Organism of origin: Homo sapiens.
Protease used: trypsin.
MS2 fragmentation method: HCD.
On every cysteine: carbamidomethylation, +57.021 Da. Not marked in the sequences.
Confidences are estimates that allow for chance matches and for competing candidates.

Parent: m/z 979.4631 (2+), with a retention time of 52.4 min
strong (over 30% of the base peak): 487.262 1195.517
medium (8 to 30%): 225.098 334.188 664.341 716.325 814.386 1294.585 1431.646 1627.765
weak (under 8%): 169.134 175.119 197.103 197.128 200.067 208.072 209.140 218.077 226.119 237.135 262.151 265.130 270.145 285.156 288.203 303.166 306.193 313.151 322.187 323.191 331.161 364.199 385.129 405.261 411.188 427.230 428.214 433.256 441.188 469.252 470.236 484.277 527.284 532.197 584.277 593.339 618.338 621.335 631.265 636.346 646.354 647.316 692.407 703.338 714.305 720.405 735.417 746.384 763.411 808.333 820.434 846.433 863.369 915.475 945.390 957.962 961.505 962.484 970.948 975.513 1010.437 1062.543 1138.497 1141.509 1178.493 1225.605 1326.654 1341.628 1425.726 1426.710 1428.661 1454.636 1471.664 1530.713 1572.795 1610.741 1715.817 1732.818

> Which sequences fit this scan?
[+43.0058]-SSLPVHVGQFCTDPGASR, probability 99%

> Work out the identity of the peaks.
y(5) 487.262, y(11) 1195.517, y(12) 1294.585, y(13)^2 716.325, y(15) 1627.765, y(15)^2 814.386, b(6) 664.341, y(13) 1431.646, internal PVH 334.188, b(13) 1471.664, y(1) 175.119, b(3) 331.161, b(3)-18 313.151, b(2)-18 200.067, y(5)-17 470.236, y(9) 1010.437, internal PVHV 433.256, internal VH-28 209.140, b(4) 428.214, internal VH 237.135, y(14) 1530.713, b(7) 763.411, b(13)-17 1454.636, a(6) 636.346, y(8) 863.369, internal PV-28 169.134, prec-17^2 970.948, y(10) 1138.497, internal VGQ 285.156, y(5)-18 469.252, internal PVHVGQ 618.338, a(3) 303.166, y(7) 703.338, b(5) 527.284, internal PGA 226.119, b(2) 218.077, y(6)-18 584.277, b(8) 820.434, a(7) 735.417, y(11)-17 1178.493, y(15)-17 1610.741, y(2) 262.151, internal PV 197.128